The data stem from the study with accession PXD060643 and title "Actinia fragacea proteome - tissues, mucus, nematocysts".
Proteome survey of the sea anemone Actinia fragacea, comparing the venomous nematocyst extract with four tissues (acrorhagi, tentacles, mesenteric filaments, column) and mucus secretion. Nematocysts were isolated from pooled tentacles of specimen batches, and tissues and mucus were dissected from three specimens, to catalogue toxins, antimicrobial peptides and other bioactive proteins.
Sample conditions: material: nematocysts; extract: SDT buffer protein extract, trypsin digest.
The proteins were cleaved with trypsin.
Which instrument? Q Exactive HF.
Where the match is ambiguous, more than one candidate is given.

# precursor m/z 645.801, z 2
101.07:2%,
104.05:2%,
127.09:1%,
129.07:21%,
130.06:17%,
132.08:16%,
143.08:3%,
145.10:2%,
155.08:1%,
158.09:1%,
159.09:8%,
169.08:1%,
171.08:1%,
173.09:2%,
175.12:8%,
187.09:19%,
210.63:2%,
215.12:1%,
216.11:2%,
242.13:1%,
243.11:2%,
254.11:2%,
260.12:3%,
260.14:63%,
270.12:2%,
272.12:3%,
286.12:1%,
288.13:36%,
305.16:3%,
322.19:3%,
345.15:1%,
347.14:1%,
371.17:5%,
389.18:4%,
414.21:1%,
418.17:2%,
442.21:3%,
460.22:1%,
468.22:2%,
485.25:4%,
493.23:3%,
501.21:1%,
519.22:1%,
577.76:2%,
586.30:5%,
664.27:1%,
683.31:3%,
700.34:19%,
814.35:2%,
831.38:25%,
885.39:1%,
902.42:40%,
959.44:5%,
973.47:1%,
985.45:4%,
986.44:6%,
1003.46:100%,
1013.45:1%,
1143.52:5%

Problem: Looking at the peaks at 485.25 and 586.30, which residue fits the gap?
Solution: Gap 101.05: threonine (T), residue mass 101.05.

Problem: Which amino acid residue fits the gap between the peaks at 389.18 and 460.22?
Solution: Taking the difference yields 71.04, in agreement with alanine (A), residue mass 71.04.

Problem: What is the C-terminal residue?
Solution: Arginine, R.

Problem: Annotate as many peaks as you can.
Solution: 175.12 (y1 +R), 322.19 (y2 +F), 485.25 (y3 +Y), 586.30 (y4 +T), 700.34 (y5 +N), 831.38 (y6 +M), 902.42 (y7 +A), 1003.46 (y8 +T), 288.13 (b2 +TW), 389.18 (b3 +T), 460.22 (b4 +A), 158.09 (y1-NH3), 305.16 (y2-NH3), 468.22 (y3-NH3), 683.31 (y5-NH3), 814.35 (y6-NH3), 885.39 (y7-NH3), 985.45 (y8-H2O), 986.44 (y8-NH3), 493.23 (y8-H2O(2+)), 270.12 (b2-H2O), 371.17 (b3-H2O), 442.21 (b4-H2O), 260.14 (a2), 145.10 (int. TA-CO), 155.08 (int. TA-H2O), 173.09 (int. TA), 347.14 (int. MNT), 418.17 (int. TAMN), 104.05 (imm. M), 159.09 (imm. W)

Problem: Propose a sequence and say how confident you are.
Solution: TWTAMNTYFR (prob. 99%)

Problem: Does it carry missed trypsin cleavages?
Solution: No.

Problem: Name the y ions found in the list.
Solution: y1, y2, y3, y4, y5, y6, y7 and y8.